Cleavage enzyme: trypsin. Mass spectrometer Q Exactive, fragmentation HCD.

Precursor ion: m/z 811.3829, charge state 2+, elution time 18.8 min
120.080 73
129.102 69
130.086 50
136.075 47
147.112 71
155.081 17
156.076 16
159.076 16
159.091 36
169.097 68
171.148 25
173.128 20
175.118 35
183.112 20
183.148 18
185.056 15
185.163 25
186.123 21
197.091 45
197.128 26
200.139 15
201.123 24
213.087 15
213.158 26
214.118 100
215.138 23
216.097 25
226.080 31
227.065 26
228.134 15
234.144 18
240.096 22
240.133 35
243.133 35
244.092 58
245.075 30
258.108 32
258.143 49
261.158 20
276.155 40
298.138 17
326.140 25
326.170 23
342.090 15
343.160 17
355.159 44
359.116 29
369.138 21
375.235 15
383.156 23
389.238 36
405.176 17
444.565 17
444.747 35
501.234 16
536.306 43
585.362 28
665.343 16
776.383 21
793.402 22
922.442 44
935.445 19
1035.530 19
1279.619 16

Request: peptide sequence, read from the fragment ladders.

Converting the precursor at m/z 811.3829 (2+) to neutral mass gives 1620.751 Da.

For the y series, read from the C-terminus and start from water plus a proton (19.018):
y1 147.112: +128.094 = K
y2 276.155: +129.043 = E
y3 389.238: +113.083 = L/I
y4 536.306: +147.068 = F
y5 665.343: +129.037 = E
y6 793.402: +128.059 = Q
y7 922.442: +129.040 = E
y8 1035.530: +113.088 = L/I
Remaining mass between the last y ion and MH+: 586.23 = residues left unassigned

b series read N-terminus first; origin at a proton (1.007):
b2 214.118: +213.111 = a gap (could be G + R, or N + V, in either order)
b3 343.160: +129.042 = E

The complement of y 1035.530 lies 244.08 from b 343.160: a gap (could be D + E, or M(+15.99) + P, in either order)

Result: [213.111 Da]E[244.08 Da]LEQEFLEK, incomplete where a mass is shown. L = Leu or Ile.

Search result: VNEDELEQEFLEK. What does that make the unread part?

213.111 Da is VN, whose residues add up to 213.111.
244.08 Da is DE, whose residues add up to 244.070.
Whole peptide: calculated 1620.752 Da, measured 1620.751.

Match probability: 99%
Marked peaks:
120.080  immonium F
129.102  y1-H2O+
130.086  y1-NH3+
147.112  y1+
186.123  a2+
197.091  b2-NH3+
214.118  b2+
258.143  y2-H2O+
276.155  y2+
343.160  b3+
359.116  NED internal
389.238  y3+
405.176  QEF internal
536.306  y4+
665.343  y5+
776.383  y6-NH3+
793.402  y6+
922.442  y7+
1035.530  y8+